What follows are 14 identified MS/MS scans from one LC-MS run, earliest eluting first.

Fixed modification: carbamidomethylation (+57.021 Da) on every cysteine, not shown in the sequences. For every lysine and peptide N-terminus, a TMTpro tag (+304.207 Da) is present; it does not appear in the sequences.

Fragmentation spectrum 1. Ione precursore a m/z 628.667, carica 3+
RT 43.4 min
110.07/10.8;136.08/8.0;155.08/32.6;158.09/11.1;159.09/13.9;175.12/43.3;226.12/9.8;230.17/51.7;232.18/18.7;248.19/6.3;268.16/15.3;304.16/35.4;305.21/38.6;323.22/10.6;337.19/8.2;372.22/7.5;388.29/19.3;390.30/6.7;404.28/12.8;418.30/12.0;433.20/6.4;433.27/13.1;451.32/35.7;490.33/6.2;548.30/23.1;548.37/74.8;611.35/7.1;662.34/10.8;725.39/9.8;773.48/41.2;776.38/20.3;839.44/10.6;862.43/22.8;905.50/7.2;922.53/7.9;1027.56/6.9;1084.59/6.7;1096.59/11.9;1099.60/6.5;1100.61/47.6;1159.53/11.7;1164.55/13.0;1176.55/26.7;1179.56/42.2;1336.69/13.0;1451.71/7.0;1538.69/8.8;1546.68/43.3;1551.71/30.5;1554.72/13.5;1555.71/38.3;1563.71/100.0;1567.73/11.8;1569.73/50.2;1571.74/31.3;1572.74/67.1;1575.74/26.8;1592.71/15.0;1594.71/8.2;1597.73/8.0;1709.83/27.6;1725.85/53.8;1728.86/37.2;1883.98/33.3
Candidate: QDNNWGKEER
How sure: 90%
Modifications: only the fixed ones
Share of listed intensity explained: 19%
Residues the ladder does not order: G6-K7
Peak annotations:
* 175.12 = y1
* 305.21 = tag ion
* 304.16 = y2
* 1883.98 = p
* 548.30 = b2
* 776.38 = b4
* 159.09 = immonium W
* 433.27 = b1
* 1336.69 = y8
* 158.09 = y1-NH3
* 662.34 = b3
* 922.53 = y5
* 905.50 = y5-NH3
* 1451.71 = y9
* 433.20 = y3

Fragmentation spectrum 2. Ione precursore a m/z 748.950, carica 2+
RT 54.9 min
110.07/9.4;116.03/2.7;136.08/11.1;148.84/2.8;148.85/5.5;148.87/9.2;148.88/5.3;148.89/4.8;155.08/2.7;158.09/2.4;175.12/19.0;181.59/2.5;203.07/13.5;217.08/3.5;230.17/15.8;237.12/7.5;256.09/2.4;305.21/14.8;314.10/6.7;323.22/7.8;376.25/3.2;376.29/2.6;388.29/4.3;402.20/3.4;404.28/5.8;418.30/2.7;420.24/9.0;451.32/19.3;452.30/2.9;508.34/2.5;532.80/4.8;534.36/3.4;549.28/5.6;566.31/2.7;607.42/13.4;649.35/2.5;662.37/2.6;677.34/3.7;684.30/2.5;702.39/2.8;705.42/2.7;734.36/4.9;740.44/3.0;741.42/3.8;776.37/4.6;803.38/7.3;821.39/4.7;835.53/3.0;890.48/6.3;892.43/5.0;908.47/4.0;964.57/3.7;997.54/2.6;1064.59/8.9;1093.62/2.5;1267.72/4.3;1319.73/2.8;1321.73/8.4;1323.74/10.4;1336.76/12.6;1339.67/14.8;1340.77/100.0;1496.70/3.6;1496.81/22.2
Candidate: VEELDRK
How sure: 90%
Modifications: only the fixed ones
Share of listed intensity explained: 16%
Residues the ladder does not order: L4-D5
Peak annotations:
* 451.32 = y1
* 305.21 = tag ion
* 607.42 = y2
* 890.48 = b5
* 404.28 = b1
* 964.57 = y5
* 835.53 = y4
* 740.44 = p-NH3(2+)
* 705.42 = y3-NH3
* 376.29 = a1
* 662.37 = b3
* 1093.62 = y6

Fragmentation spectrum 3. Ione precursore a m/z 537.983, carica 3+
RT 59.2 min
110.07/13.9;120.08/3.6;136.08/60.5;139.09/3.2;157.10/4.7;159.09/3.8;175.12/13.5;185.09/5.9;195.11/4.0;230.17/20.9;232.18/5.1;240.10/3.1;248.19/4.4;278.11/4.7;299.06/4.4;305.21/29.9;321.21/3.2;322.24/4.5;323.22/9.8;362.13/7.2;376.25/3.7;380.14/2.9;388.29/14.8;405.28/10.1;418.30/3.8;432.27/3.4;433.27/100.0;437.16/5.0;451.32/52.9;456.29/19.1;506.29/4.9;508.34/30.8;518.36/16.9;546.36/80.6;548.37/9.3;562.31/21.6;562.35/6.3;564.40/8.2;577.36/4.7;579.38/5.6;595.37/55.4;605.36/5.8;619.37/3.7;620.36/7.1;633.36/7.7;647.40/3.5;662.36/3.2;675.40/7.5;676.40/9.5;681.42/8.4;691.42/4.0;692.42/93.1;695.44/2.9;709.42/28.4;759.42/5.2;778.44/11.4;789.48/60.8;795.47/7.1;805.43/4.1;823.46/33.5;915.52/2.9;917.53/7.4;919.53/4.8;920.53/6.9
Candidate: QIYNPPSGK
How sure: 99%
Modifications: only the fixed ones
Share of listed intensity explained: 70%
Residues the ladder does not order: none
Peak annotations:
* 433.27 = b1
* 692.42 = y4
* 546.36 = b2
* 789.48 = y5
* 136.08 = immonium Y
* 595.37 = y3
* 451.32 = y1
* 823.46 = b4
* 508.34 = y2
* 305.21 = tag ion
* 709.42 = b3
* 518.36 = a2
* 405.28 = a1
* 681.42 = a3
* 675.40 = y4-NH3
* 795.47 = a4
* 185.09 = int PS
* 577.36 = y3-H2O
* 278.11 = int YN
* 157.10 = int PS-CO
* 195.11 = int PP

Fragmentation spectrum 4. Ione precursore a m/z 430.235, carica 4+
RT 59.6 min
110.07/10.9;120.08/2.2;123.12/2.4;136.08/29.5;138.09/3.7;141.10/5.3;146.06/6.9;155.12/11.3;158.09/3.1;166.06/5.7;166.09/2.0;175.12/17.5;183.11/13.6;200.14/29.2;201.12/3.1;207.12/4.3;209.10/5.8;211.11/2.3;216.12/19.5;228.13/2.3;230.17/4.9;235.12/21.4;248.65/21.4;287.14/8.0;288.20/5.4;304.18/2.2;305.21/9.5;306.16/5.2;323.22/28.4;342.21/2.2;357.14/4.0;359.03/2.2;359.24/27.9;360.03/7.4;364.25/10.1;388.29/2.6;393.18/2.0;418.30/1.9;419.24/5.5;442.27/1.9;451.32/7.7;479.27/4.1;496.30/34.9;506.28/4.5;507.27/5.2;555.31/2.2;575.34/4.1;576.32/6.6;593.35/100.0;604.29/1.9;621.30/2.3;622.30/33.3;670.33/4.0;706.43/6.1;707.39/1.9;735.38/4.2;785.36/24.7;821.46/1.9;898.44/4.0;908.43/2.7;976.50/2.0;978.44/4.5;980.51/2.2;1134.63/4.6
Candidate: NLYSDDIPHALR
How sure: 99%
Modifications: only the fixed ones
Share of listed intensity explained: 52%
Residues the ladder does not order: N1-D5
Peak annotations:
* 593.35 = y5
* 496.30 = y4
* 136.08 = immonium Y
* 359.24 = y3
* 235.12 = int PH
* 248.65 = y4(2+)
* 175.12 = y1
* 110.07 = immonium H
* 305.21 = tag ion
* 576.32 = y5-NH3
* 706.43 = y6
* 209.10 = int HA
* 419.24 = int IPHA
* 288.20 = y2
* 306.16 = int PHA
* 207.12 = int PH-CO
* 479.27 = y4-NH3
* 158.09 = y1-NH3
* 342.21 = y3-NH3
* 821.46 = y7

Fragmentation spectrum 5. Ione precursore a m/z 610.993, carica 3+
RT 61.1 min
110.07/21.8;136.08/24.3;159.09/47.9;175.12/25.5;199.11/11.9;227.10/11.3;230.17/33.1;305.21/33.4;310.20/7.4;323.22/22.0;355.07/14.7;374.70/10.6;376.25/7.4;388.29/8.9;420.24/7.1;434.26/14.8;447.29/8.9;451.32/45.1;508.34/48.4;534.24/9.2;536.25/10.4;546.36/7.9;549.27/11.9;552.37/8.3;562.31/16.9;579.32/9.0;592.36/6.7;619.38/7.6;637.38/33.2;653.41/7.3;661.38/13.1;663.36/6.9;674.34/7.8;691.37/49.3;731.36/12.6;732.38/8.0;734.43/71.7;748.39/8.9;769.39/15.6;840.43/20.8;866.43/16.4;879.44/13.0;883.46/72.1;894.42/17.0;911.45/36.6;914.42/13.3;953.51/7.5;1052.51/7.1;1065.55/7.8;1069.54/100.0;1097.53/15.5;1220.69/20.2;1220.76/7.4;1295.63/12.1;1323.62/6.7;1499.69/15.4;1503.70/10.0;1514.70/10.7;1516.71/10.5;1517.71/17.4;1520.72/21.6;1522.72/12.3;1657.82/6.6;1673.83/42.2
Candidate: RDDGYWPEGK
How sure: 99%
Modifications: only the fixed ones
Share of listed intensity explained: 54%
Residues the ladder does not order: R1-D3
Peak annotations:
* 1069.54 = a6
* 883.46 = a5
* 734.43 = y4
* 691.37 = b3
* 508.34 = y2
* 159.09 = immonium W
* 451.32 = y1
* 911.45 = b5
* 305.21 = tag ion
* 637.38 = y3
* 136.08 = immonium Y
* 894.42 = b5-NH3
* 1097.53 = b6
* 731.36 = b4-NH3
* 1295.63 = a8
* 549.27 = b6(2+)
* 374.70 = b4(2+)
* 748.39 = b4
* 674.34 = b3-NH3
* 619.38 = y3-H2O
* 1323.62 = b8

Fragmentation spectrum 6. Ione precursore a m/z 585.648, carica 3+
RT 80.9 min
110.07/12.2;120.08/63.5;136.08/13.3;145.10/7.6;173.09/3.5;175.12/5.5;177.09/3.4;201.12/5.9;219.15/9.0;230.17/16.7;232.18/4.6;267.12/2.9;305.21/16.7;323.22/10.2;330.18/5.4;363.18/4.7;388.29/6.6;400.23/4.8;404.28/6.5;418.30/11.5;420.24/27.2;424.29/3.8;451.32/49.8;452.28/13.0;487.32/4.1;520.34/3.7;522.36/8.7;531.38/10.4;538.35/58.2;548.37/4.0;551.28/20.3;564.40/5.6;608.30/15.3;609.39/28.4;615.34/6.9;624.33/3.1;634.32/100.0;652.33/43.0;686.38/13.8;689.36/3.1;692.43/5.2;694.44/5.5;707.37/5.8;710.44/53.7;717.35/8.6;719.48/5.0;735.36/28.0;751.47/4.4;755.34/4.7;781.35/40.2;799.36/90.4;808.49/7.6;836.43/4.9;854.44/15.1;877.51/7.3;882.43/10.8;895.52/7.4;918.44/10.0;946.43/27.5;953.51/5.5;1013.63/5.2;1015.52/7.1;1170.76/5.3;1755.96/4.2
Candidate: DMTM[Oxidation]FVTASK
How sure: 99%
Modifications: oxidation on M4
Share of listed intensity explained: 69%
Residues the ladder does not order: none
Peak annotations:
* 634.32 = b3-H2O
* 799.36 = b4
* 120.08 = immonium F
* 538.35 = y2
* 710.44 = y4
* 451.32 = y1
* 652.33 = b3
* 781.35 = b4-H2O
* 609.39 = y3
* 735.36 = b4-CH4SO
* 946.43 = b5
* 420.24 = b1
* 551.28 = b2
* 305.21 = tag ion
* 882.43 = b5-CH4SO
* 918.44 = a5
* 145.10 = int TA-CO
* 201.12 = int VT
* 692.43 = y4-H2O
* 520.34 = y2-H2O
* 173.09 = int TA
* 624.33 = a3

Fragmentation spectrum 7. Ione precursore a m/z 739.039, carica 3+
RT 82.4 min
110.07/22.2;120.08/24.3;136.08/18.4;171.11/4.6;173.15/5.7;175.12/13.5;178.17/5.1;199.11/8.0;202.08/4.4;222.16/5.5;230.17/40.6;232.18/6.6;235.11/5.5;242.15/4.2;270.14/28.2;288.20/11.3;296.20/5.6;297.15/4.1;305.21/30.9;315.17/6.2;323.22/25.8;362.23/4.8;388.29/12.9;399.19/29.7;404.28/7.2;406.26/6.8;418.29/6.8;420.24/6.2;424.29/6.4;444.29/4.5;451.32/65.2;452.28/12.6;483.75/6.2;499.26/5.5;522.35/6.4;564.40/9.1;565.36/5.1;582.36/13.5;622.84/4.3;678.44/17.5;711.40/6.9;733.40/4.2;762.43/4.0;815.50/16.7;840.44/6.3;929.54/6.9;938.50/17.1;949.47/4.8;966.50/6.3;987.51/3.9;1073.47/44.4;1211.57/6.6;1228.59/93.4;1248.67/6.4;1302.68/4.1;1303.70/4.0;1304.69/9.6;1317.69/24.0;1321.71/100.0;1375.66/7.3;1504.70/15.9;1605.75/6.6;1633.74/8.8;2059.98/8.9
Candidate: RMTGSEFDFEEMK
How sure: 99%
Modifications: only the fixed ones
Share of listed intensity explained: 35%
Residues the ladder does not order: R1-E6, F7-D8
Peak annotations:
* 1228.59 = b8
* 451.32 = y1
* 305.21 = tag ion
* 120.08 = immonium F
* 938.50 = a6
* 1504.70 = b10
* 582.36 = y2
* 1633.74 = b11
* 1375.66 = b9
* 711.40 = y3
* 1211.57 = b8-NH3
* 1605.75 = a11
* 840.44 = y4
* 966.50 = b6
* 483.75 = b6(2+)
* 949.47 = b6-NH3
* 733.40 = b4-NH3
* 987.51 = y5

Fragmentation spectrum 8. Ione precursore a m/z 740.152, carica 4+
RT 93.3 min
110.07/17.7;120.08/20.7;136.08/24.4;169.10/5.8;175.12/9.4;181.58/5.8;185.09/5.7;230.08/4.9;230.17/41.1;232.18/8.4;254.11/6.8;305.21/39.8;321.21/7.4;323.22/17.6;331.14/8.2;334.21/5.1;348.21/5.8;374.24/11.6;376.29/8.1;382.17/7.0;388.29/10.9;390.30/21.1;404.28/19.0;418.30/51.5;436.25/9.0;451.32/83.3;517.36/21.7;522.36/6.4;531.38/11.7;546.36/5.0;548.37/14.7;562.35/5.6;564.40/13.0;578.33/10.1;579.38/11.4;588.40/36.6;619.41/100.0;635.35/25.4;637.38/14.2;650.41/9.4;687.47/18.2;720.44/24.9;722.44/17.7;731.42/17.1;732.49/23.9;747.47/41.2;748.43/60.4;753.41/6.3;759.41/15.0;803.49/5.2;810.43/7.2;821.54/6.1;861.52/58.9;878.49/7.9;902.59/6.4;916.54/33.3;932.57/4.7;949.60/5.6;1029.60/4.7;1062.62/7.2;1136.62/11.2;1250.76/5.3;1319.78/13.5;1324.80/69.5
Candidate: VIAVNDYGFGTPSSPSQSVPAQK
How sure: 90%
Modifications: only the fixed ones
Share of listed intensity explained: 33%
Residues the ladder does not order: N5-D6, Y7-G8, F9-V19
Peak annotations:
* 451.32 = y1
* 747.47 = y4
* 305.21 = tag ion
* 588.40 = b3
* 916.54 = b6
* 136.08 = immonium Y
* 517.36 = b2
* 120.08 = immonium F
* 404.28 = b1
* 687.47 = b4
* 374.24 = y4(2+)
* 579.38 = y2
* 1136.62 = b8
* 650.41 = y3
* 376.29 = a1
* 562.35 = y2-NH3

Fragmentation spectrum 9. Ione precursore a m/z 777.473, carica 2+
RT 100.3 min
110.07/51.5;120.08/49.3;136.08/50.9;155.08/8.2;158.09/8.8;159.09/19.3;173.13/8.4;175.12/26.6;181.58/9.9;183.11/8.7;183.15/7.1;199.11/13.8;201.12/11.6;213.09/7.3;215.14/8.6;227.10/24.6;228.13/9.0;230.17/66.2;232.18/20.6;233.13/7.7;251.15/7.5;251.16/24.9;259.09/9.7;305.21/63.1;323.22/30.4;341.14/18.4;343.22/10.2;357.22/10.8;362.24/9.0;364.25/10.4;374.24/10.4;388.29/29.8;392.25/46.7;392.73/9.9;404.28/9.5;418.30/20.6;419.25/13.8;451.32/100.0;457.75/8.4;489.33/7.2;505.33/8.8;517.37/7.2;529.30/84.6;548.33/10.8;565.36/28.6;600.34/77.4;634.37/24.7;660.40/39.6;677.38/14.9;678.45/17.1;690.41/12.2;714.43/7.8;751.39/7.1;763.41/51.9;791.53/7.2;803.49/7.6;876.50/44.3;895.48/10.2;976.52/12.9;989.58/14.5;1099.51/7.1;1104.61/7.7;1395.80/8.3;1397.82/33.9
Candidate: SLEELLNK
How sure: 99%
Modifications: only the fixed ones
Share of listed intensity explained: 30%
Residues the ladder does not order: none
Peak annotations:
* 451.32 = y1
* 305.21 = tag ion
* 763.41 = b4
* 392.25 = b1
* 876.50 = b5
* 565.36 = y2
* 634.37 = b3
* 678.45 = y3
* 989.58 = b6
* 548.33 = y2-NH3
* 364.25 = a1
* 505.33 = b2
* 791.53 = y4

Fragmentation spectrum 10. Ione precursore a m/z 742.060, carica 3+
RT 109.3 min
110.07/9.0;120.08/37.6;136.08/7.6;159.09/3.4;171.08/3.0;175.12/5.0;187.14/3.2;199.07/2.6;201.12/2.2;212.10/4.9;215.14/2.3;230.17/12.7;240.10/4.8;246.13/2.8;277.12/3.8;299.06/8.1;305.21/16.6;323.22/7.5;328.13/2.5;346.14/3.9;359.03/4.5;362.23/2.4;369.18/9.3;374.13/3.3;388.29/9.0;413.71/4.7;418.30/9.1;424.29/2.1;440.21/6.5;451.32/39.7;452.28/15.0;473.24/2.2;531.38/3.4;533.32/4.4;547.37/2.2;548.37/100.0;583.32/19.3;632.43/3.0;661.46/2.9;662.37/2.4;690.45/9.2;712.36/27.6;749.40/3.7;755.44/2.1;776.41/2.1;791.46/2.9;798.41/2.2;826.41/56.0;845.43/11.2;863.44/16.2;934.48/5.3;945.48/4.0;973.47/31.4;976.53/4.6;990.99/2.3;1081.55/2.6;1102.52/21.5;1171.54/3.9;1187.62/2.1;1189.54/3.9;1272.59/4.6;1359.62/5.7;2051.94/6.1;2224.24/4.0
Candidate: FMENFESTCLIPK
How sure: 99%
Modifications: only the fixed ones
Share of listed intensity explained: 63%
Residues the ladder does not order: T8-L10
Peak annotations:
* 548.37 = y2
* 826.41 = b4
* 451.32 = y1
* 120.08 = immonium F
* 973.47 = b5
* 712.36 = b3
* 1102.52 = b6
* 583.32 = b2
* 305.21 = tag ion
* 452.28 = b1
* 1272.59 = b8-H2O
* 945.48 = a5
* 1189.54 = b7
* 1171.54 = b7-H2O
* 277.12 = int FE
* 661.46 = y3
* 798.41 = a4
* 424.29 = a1

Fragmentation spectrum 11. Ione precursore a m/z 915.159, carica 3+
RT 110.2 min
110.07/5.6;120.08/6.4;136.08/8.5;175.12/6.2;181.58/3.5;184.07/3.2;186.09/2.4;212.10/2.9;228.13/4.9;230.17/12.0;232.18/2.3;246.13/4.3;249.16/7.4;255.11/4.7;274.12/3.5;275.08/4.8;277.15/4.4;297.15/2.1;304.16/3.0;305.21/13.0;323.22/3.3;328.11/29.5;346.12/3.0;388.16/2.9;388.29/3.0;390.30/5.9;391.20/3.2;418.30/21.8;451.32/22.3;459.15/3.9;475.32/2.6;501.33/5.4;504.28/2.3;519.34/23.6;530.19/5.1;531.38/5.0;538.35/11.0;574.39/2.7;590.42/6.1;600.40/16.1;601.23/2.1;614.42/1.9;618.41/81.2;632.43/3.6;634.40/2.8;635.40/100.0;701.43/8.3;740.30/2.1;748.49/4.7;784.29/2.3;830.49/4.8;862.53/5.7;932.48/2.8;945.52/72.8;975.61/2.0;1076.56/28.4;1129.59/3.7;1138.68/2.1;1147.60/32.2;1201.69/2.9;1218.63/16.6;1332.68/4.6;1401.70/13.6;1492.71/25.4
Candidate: LTVPDDMAANCIYLNIPSK
How sure: 99%
Modifications: only the fixed ones
Share of listed intensity explained: 85%
Residues the ladder does not order: P4-D5
Peak annotations:
* 635.40 = y3
* 618.41 = b3
* 945.52 = b6
* 1147.60 = b8
* 328.11 = int PDD
* 1076.56 = b7
* 1492.71 = b11
* 519.34 = b2
* 451.32 = y1
* 418.30 = b1
* 1218.63 = b9
* 600.40 = b3-H2O
* 305.21 = tag ion
* 538.35 = y2
* 136.08 = immonium Y
* 249.16 = int IY-CO
* 590.42 = a3
* 390.30 = a1
* 862.53 = y5
* 501.33 = b2-H2O
* 530.19 = int PDDMA
* 228.13 = int LN
* 830.49 = b5
* 275.08 = int NC
* 748.49 = y4
* 1332.68 = b10
* 277.15 = int IY
* 246.13 = int CI-CO
* 459.15 = int PDDM
* 1129.59 = b8-H2O
* 274.12 = int CI
* 391.20 = int YLN
* 346.12 = int ANC
* 388.16 = int NCI
* 186.09 = int AN
* 504.28 = int IYLN
* 601.23 = int PDDMAA
* 1138.68 = y7
* 975.61 = y6

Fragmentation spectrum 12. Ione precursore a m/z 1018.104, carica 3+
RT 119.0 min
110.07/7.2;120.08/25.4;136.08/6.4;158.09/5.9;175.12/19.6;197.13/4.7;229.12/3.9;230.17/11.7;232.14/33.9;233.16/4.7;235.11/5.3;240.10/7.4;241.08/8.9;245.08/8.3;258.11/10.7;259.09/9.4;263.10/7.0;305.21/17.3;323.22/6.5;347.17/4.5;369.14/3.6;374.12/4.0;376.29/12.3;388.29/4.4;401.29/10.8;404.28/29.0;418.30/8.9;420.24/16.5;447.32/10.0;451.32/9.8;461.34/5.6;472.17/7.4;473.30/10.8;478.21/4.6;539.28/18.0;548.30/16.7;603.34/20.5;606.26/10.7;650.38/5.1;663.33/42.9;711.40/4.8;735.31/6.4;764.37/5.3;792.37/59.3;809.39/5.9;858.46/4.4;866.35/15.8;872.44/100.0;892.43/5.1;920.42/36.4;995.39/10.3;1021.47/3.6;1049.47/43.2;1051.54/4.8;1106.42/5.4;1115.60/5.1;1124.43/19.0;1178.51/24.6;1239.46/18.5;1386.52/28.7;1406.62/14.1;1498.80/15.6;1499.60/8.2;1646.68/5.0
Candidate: DQDEQEELDFLFDEEMEQMDGR
How sure: 99%
Modifications: only the fixed ones
Share of listed intensity explained: 63%
Residues the ladder does not order: L8-D9
Peak annotations:
* 792.37 = b4
* 1049.47 = b6
* 663.33 = b3
* 920.42 = b5
* 232.14 = y2
* 1386.52 = y11
* 120.08 = immonium F
* 1178.51 = b7
* 175.12 = y1
* 1124.43 = y9
* 1239.46 = y10
* 305.21 = tag ion
* 548.30 = b2
* 420.24 = b1
* 866.35 = y7
* 1406.62 = b9
* 606.26 = y5
* 258.11 = int EQ
* 995.39 = y8
* 259.09 = int EE
* 241.08 = int EE-H2O
* 245.08 = int DE
* 1499.60 = y12
* 240.10 = int EQ-H2O
* 263.10 = int DF
* 735.31 = y6
* 158.09 = y1-NH3
* 1106.42 = y9-H2O
* 764.37 = a4
* 235.11 = int DF-CO
* 892.43 = a5
* 1646.68 = y13
* 478.21 = y4
* 347.17 = y3
* 374.12 = int DEE
* 229.12 = int LD
* 1021.47 = a6

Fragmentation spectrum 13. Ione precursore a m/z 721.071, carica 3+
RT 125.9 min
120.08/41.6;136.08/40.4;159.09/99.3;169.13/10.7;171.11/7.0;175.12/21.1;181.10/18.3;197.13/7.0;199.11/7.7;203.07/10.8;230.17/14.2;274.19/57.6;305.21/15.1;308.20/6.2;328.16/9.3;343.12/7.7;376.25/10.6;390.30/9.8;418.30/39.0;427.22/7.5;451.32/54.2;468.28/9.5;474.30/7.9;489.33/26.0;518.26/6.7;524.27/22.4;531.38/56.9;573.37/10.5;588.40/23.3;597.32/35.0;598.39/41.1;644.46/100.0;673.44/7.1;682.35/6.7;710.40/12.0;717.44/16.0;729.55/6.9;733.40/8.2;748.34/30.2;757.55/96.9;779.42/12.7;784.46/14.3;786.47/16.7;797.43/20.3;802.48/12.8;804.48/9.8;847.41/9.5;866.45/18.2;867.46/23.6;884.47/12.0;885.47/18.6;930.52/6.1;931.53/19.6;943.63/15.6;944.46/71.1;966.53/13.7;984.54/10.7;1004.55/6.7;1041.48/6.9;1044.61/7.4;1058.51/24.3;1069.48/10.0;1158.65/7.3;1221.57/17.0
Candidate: AIVESAENLEEVVSVLR
How sure: 90%
Modifications: only the fixed ones
Share of listed intensity explained: 12%
Residues the ladder does not order: A6-E7, N8-L9, E10-V12, S14-L16
Peak annotations:
* 489.33 = b2
* 588.40 = b3
* 175.12 = y1
* 786.47 = b5-H2O
* 717.44 = b4
* 305.21 = tag ion
* 376.25 = b1
* 573.37 = y5
* 804.48 = b5
* 474.30 = y4
* 1004.55 = b7
* 930.52 = y8

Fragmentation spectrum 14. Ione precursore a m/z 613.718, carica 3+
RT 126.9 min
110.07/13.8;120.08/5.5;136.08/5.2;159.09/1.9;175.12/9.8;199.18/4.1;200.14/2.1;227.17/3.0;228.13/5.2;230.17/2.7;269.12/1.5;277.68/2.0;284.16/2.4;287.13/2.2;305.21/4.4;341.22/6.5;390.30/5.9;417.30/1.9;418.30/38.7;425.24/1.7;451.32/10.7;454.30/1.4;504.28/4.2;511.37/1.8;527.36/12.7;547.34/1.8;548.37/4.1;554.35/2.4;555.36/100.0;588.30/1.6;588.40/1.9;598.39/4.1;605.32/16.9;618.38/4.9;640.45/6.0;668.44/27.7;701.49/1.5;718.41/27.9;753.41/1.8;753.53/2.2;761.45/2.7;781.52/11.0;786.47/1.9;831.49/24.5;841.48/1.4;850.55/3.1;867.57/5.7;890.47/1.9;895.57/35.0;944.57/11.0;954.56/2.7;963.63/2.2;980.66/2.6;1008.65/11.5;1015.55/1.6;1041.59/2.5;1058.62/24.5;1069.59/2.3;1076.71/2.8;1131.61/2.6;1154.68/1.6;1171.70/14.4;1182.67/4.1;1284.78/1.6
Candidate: IHILNLLITSLER
How sure: 99%
Modifications: only the fixed ones
Share of listed intensity explained: 83%
Residues the ladder does not order: S10-E12
Peak annotations:
* 555.36 = b2
* 418.30 = b1
* 895.57 = b5
* 718.41 = y6
* 668.44 = b3
* 1058.62 = y9
* 831.49 = y7
* 605.32 = y5
* 1171.70 = y10
* 110.07 = immonium H
* 527.36 = a2
* 1008.65 = b6
* 944.57 = y8
* 781.52 = b4
* 175.12 = y1
* 341.22 = int ILN
* 640.45 = a3
* 390.30 = a1
* 867.57 = a5
* 228.13 = int LN
* 305.21 = tag ion
* 504.28 = y4
* 199.18 = int IL-CO
* 227.17 = int IL
* 980.66 = a6
* 1041.59 = y9-NH3
* 753.53 = a4
* 287.13 = y2-NH3
* 200.14 = int LN-CO
* 1154.68 = y10-NH3
* 588.30 = y5-NH3
* 1284.78 = y11
* 454.30 = int ILNL

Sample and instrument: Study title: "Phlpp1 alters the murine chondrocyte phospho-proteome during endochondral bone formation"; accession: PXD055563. The biological material was derived from Mus musculus. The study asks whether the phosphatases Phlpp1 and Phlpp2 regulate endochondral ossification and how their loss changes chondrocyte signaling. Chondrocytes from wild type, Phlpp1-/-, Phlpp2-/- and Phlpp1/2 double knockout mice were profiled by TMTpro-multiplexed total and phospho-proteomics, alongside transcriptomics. Recorded for this sample: material: chondrocytes; extract: total protein (unenriched); fraction: 11. Cleaved with trypsin. Spectra from Orbitrap Fusion Lumos.